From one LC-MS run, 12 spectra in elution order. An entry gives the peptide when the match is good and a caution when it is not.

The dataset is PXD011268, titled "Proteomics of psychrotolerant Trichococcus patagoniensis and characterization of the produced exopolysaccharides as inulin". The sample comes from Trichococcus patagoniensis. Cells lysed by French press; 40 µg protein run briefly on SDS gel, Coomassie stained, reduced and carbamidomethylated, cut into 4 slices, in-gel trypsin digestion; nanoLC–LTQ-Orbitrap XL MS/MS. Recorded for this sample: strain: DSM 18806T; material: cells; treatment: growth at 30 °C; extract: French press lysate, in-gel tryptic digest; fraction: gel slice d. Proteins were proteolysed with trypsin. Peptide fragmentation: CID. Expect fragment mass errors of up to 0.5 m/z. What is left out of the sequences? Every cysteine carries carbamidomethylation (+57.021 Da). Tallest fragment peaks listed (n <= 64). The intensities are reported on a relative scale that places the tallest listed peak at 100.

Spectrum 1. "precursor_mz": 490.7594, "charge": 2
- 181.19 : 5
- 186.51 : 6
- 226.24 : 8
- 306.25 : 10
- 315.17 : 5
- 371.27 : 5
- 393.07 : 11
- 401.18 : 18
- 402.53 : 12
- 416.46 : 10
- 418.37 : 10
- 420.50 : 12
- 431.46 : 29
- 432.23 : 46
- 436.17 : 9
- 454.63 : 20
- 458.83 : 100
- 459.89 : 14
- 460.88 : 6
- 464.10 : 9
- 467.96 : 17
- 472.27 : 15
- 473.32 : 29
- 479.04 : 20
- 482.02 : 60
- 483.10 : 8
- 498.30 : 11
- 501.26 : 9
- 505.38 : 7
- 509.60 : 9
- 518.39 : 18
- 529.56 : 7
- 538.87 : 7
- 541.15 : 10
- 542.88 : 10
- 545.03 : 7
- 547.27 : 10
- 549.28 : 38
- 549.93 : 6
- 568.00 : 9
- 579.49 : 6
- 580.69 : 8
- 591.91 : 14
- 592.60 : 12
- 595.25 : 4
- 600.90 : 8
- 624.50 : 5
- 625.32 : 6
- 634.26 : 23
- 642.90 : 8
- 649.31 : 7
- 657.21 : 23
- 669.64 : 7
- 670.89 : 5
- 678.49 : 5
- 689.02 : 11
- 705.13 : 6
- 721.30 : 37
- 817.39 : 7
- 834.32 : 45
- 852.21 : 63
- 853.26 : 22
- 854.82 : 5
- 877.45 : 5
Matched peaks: 315.17 = b3-H2O, 432.23 = y4, 482.02 = parent-H2O++, 547.27 = y5, 549.28 = b5, 721.30 = b7, 817.39 = b8-NH3, 834.32 = b8, 852.21 = y8, 853.26 = y8 iso1
Peptide call: KGM[+15.9949]TDTALK 99%
PTMs: oxidation on M3; Elemental formula: C40H73N11O15S; Mass error: +3.5 ppm; From protein: DNA-directed RNA polymerase subunit beta' (rpoC, A0A2T5IJC0); Protein's organism: Trichococcus patagoniensis

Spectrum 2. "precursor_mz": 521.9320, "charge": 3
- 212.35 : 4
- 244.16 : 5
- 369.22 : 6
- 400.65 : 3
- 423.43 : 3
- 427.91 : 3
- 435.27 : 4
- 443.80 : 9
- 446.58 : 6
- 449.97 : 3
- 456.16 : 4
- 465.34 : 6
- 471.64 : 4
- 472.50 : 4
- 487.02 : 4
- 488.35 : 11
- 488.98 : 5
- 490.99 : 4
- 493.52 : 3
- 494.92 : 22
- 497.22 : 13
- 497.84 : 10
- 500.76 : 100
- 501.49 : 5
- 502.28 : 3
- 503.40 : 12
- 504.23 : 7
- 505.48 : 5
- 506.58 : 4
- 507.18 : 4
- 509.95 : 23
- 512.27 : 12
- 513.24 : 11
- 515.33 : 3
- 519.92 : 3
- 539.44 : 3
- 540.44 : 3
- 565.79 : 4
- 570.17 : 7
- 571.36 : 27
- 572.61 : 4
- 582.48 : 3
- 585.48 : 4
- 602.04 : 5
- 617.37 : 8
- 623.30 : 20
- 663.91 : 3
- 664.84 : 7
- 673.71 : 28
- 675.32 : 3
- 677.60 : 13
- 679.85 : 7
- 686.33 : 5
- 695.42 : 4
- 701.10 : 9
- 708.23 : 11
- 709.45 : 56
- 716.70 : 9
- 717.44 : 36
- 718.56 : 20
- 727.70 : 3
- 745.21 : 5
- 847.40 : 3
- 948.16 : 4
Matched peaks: 456.16 = b4, 488.35 = y8-H2O++, 497.22 = y8++, 571.36 = b5, 617.37 = b10++, 673.71 = b11++, 709.45 = b12++
Peptide call: LRGEDTM[+15.9949]EERLAK 95%
PTMs: oxidation on M7; Elemental formula: C63H110N20O24S; Mass error: +1.2 ppm; From protein: Small ribosomal subunit protein uS7 (rpsG, A0A2T5IPA7); Protein's organism: Trichococcus patagoniensis

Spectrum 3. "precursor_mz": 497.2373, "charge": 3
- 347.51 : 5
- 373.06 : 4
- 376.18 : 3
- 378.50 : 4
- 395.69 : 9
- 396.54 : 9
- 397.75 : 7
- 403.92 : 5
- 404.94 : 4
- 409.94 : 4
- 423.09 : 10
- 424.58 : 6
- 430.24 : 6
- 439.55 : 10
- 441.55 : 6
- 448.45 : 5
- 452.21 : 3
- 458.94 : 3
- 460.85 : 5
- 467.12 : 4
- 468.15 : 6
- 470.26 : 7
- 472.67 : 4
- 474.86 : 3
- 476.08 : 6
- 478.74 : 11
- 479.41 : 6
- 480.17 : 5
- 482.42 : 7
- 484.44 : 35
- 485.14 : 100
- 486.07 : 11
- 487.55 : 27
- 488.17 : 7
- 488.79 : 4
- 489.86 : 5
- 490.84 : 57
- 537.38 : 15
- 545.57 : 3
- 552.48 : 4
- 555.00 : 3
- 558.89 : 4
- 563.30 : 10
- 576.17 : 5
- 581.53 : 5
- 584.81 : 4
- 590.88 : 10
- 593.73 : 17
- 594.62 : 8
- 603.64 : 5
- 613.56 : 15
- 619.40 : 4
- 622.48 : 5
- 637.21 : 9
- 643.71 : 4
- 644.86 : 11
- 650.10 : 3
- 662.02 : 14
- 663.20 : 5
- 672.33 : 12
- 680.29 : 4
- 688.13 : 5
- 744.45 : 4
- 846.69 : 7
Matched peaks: none made
Peptide call: no reliable match

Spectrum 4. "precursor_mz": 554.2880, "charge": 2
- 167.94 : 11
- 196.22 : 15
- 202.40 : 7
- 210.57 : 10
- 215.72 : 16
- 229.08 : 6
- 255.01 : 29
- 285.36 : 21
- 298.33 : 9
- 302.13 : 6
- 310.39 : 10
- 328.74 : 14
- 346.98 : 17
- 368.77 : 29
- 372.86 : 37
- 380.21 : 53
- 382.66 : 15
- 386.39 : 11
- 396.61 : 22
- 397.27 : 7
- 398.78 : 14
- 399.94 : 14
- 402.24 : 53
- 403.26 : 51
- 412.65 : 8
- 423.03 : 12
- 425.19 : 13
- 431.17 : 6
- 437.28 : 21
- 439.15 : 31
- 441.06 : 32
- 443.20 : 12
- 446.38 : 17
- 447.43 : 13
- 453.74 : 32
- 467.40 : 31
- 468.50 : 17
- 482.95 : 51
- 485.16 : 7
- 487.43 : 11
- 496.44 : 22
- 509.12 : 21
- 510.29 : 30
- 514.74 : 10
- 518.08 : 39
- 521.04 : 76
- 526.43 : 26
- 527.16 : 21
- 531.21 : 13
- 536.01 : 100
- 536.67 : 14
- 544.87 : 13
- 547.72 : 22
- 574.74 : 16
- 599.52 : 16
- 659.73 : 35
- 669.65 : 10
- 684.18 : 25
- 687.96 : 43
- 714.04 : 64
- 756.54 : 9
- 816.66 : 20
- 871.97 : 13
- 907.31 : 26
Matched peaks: none made
Peptide call: no peptide assigned

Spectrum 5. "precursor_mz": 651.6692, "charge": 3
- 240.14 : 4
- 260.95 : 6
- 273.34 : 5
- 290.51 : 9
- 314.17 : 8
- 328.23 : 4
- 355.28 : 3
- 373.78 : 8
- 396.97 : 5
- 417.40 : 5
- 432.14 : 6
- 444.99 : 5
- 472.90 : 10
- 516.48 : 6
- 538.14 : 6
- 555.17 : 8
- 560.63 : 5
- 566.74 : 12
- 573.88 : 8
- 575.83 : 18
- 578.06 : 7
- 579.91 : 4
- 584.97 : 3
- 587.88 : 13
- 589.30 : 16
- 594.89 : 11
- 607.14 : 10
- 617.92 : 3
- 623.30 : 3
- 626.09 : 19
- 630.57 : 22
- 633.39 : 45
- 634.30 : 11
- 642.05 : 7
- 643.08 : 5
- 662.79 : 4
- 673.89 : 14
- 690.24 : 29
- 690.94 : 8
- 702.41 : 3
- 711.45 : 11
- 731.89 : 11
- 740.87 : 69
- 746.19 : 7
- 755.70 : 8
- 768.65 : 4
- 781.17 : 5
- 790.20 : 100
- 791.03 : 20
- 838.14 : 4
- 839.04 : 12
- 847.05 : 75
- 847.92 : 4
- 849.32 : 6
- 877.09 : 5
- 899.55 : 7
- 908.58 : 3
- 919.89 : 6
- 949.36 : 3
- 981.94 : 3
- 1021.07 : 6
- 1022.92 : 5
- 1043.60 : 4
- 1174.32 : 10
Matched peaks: 417.40 = y3, 589.30 = y5, 626.09 = b11++, 642.05 = y11++, 673.89 = b12-H2O++, 690.24 = y12++, 702.41 = y6, 711.45 = b13++, 731.89 = y13-H2O++, 740.87 = y13++, 790.20 = y14++, 847.05 = y15++, 949.36 = b8
Peptide call: M[+15.9949]LLVTPYDKSSIGDIER 99%
PTMs: oxidation on M1; Elemental formula: C85H141N21O29S; Mass error: -3.4 ppm; From protein: Ribosome-recycling factor (frr, A0A2T5IKA4); Protein's organism: Trichococcus patagoniensis

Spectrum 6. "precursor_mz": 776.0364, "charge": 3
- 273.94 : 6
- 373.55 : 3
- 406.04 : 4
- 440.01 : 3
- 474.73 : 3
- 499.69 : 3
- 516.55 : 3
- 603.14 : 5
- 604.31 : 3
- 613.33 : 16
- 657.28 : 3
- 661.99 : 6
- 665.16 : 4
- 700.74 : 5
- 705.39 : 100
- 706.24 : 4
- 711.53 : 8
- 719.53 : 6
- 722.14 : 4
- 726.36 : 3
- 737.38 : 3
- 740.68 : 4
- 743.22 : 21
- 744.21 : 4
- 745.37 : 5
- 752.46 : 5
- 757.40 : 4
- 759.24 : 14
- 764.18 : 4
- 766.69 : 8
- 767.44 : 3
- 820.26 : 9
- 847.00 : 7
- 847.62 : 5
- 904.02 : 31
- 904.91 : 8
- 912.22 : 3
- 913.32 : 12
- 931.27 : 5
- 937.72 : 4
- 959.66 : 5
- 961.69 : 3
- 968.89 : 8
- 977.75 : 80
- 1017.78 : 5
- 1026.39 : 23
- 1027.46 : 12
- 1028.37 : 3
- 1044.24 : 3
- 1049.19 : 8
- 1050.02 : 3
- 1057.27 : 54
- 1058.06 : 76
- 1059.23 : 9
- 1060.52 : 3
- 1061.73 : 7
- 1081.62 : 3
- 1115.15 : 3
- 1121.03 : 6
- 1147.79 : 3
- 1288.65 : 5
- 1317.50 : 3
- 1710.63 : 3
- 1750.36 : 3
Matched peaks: 705.39 = y19+++, 743.22 = y20+++, 764.18 = b6, 904.02 = y17++, 968.89 = y18-H2O++ or y18-NH3++, 977.75 = y18++, 1057.27 = y19++, 1081.62 = b20-H2O++
Peptide call: VLCFDEPTSALDRESSDSIGK 90%
PTMs: only the fixed ones; Elemental formula: C97H156N26O38S; Mass error: +3.4 ppm; From protein: Amino acid ABC transporter ATP-binding protein (PAAT family) (C8U37_101160, A0A2T5IR73); Protein's organism: Trichococcus patagoniensis

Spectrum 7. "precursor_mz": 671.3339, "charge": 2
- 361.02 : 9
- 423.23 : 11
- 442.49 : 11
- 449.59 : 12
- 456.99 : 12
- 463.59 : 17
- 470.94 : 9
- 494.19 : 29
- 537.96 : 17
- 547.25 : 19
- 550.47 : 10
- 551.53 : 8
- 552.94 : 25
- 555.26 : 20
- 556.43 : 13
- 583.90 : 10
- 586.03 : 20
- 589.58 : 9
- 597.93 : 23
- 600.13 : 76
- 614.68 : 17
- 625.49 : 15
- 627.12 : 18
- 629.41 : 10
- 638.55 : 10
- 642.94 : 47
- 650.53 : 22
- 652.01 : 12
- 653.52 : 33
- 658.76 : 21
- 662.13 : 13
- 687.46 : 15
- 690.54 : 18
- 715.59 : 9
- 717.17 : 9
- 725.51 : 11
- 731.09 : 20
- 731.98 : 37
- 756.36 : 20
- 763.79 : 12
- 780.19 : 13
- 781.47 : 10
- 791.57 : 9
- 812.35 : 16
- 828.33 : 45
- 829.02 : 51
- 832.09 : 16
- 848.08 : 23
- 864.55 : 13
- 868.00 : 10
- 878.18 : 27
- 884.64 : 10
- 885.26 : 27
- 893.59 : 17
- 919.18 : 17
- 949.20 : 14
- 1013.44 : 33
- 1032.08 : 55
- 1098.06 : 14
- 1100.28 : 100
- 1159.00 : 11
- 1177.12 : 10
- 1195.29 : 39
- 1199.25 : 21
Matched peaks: 423.23 = y3, 456.99 = b5, 494.19 = y4, 586.03 = b6, 600.13 = y10++, 662.13 = parent-H2O++, 717.17 = b7, 756.36 = y6, 848.08 = b8, 885.26 = y7, 919.18 = b9, 1013.44 = y8, 1032.08 = b10, 1100.28 = y9, 1195.29 = b11, 1199.25 = y10
Peptide call: AAVSQEMMALYK 99%
PTMs: none; Elemental formula: C58H96N14O18S2; Mass error: +4.8 ppm; From protein: Membrane protein insertase YidC (yidC, A0A2T5ILF0); Protein's organism: Trichococcus patagoniensis

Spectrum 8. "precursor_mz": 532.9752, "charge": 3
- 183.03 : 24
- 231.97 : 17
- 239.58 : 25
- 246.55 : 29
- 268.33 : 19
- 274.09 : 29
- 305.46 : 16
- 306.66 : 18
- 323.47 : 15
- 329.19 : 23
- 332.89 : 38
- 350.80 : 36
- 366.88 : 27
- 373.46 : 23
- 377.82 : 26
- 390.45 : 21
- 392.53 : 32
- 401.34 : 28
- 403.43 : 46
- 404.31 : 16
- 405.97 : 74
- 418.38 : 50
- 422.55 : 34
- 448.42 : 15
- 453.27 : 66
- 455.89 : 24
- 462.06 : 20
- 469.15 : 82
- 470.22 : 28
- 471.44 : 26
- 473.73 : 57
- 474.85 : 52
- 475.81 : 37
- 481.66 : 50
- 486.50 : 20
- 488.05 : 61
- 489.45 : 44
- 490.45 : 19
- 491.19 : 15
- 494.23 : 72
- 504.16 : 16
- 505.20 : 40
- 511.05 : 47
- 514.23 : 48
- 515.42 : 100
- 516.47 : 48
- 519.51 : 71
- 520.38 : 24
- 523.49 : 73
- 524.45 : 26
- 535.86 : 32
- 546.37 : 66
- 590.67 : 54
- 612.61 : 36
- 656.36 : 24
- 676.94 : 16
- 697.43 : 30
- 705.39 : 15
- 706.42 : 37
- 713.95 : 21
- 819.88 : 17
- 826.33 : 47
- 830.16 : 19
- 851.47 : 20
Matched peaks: none made
Peptide call: no reliable match

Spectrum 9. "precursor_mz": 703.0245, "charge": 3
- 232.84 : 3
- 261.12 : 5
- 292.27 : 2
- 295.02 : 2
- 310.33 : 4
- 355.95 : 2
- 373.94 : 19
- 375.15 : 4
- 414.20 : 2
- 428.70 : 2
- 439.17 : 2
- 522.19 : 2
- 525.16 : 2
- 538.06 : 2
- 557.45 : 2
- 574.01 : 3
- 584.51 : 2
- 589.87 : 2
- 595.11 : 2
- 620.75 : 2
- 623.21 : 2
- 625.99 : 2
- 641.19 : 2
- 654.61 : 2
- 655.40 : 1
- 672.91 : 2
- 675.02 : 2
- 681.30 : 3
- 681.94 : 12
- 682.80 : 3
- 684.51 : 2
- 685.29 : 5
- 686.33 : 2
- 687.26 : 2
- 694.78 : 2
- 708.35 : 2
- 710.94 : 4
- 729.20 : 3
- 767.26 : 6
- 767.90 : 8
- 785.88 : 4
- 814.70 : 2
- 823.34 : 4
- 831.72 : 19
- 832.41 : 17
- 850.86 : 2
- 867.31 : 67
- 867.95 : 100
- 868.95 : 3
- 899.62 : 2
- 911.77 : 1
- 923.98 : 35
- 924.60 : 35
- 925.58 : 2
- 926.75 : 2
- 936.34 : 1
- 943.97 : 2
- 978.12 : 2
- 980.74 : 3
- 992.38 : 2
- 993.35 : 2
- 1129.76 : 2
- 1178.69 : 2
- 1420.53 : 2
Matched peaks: 232.84 = a2, 261.12 = b2, 373.94 = b3, 574.01 = b5, 710.94 = y13++, 767.26 = y14++, 785.88 = b15-H2O++, 831.72 = y15++, 867.31 = y16++, 923.98 = y17++
Peptide call: M[+15.9949]LIAELPGVGAEYPMSREK 90%
PTMs: oxidation on M1; Elemental formula: C92H151N23O29S2; Mass error: +1.3 ppm; From protein: Aldehyde-alcohol dehydrogenase (C8U37_1337, A0A2T5I843); Protein's organism: Trichococcus patagoniensis

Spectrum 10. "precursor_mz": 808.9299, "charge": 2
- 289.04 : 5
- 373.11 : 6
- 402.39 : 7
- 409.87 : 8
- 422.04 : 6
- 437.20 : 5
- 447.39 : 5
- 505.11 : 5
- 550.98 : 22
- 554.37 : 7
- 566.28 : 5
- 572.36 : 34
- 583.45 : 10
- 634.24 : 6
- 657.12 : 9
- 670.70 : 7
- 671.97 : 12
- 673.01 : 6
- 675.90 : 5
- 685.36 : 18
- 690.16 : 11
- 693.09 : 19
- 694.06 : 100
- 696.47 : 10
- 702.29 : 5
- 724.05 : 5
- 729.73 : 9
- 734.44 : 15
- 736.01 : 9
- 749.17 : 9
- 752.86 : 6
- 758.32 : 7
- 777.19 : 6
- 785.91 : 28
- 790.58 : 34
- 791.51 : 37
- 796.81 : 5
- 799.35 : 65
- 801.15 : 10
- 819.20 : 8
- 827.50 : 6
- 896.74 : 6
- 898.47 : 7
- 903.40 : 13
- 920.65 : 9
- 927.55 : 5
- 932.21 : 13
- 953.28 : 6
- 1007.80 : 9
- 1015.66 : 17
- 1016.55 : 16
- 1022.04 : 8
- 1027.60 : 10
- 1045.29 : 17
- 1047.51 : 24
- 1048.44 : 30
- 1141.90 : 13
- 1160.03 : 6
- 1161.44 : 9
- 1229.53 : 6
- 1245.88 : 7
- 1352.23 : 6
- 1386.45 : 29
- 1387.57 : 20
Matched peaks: 289.04 = y2, 572.36 = y5, 685.36 = y6, 690.16 = b6, 801.15 = b7-H2O, 819.20 = b7, 927.55 = y8, 932.21 = b8, 1027.60 = b9-H2O, 1045.29 = b9
Peptide call: LSFQDVEILPGENR 60%; else other 40%

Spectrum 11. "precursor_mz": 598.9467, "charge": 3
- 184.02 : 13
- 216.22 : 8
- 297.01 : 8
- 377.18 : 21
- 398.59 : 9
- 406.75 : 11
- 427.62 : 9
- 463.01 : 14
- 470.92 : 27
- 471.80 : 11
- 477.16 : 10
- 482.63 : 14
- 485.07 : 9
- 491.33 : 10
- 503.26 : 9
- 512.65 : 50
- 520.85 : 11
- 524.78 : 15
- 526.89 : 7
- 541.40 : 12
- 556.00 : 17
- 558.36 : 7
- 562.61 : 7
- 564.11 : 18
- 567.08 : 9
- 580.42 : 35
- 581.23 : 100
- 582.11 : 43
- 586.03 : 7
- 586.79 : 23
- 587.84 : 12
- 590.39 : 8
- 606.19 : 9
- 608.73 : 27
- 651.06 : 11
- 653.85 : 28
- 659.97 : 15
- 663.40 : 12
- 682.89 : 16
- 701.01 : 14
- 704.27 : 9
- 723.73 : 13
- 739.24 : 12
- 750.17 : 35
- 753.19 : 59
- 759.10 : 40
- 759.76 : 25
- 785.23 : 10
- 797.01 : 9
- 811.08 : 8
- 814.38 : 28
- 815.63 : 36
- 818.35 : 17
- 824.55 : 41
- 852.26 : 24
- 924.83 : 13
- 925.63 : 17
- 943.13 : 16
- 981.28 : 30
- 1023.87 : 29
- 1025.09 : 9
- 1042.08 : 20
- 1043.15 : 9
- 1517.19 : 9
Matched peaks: 377.18 = y6++, 398.59 = b8-H2O++, 477.16 = y4, 491.33 = y8++, 512.65 = b10-H2O++, 606.19 = y5, 653.85 = y11++, 659.97 = b12++, 701.01 = b7, 723.73 = b13++, 739.24 = y13++, 750.17 = b14-H2O++, 753.19 = y6, 759.10 = b14++, 814.38 = b8, 815.63 = b15-H2O++, 824.55 = b15++, 852.26 = y7, 943.13 = b9, 981.28 = y8
Peptide call: ESTGNDPLEVFEQAMK 99%
PTMs: none; Elemental formula: C76H119N19O29S; Mass error: +2.3 ppm; From protein: Small ribosomal subunit protein uS7 (rpsG, A0A2T5IPA7); Protein's organism: Trichococcus patagoniensis

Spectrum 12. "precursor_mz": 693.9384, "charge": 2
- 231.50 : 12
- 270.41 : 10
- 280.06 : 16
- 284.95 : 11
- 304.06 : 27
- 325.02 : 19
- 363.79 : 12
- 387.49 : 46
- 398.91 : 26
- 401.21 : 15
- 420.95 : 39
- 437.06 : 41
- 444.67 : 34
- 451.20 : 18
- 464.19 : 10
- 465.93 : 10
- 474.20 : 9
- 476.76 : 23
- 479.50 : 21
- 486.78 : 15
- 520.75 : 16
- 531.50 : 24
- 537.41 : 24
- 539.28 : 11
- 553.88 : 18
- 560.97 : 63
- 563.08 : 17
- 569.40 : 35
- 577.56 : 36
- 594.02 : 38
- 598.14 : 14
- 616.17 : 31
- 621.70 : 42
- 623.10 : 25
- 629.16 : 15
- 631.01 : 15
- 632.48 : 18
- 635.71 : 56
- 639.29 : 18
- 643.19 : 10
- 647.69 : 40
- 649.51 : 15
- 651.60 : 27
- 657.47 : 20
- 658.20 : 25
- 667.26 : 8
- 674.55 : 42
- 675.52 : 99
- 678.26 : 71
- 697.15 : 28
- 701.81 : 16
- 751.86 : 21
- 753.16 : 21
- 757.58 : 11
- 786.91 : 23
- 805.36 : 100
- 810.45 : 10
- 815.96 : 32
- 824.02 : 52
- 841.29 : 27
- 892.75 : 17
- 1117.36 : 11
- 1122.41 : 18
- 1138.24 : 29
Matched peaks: none made
Peptide call: none found